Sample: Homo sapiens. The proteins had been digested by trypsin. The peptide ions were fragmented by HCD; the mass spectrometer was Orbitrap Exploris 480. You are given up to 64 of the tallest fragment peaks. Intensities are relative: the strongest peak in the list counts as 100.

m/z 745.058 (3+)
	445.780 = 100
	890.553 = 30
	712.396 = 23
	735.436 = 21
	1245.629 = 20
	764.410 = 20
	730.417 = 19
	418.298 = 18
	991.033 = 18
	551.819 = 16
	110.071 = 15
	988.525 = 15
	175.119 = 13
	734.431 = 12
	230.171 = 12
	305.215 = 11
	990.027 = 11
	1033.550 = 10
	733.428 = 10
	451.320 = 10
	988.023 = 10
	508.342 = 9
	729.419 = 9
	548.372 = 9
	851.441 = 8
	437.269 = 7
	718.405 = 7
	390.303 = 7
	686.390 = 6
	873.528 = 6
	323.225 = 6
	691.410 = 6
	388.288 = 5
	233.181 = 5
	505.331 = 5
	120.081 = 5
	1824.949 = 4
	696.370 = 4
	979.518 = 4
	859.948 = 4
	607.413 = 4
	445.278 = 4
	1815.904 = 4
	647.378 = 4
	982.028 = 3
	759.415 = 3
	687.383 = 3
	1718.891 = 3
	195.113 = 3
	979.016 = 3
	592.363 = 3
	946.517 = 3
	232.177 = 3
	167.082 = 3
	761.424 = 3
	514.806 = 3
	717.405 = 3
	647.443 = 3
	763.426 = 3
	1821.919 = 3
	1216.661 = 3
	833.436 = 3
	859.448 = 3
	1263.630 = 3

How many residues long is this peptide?
Number of residues: 14.

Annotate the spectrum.
y1 (175.119), y4 (890.553), y4++ (445.780), y6++ (551.819), b1 (418.298), b2 (505.331), b3 (592.363), b5 (764.410), b6 (851.441), y4-NH3 (873.528), y4-NH3++ (437.269), y9-H3PO4++ (686.390), y13-H3PO4++ (859.448), b6-H2O (833.436), b7-H2O (946.517), b8-H3PO4 (1033.550), b10-H3PO4 (1245.629), a1 (390.303), p-H3PO4+++ (712.396), whole tag (305.215), y13-H3PO4++ isotope (859.948)

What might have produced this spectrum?
1) [+304.2071]-LSSGDSLS[+79.9663]PDPWK[+304.2071]R, probability 98%

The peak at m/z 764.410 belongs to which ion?
m/z 764.410 is labelled b5, which refers to the first 5 residues (LSSGD), charge 1+.

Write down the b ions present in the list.
b1, b2, b3, b5 and b6.

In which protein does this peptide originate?
Afadin (AFDN, P55196), residues 1505 to 1518.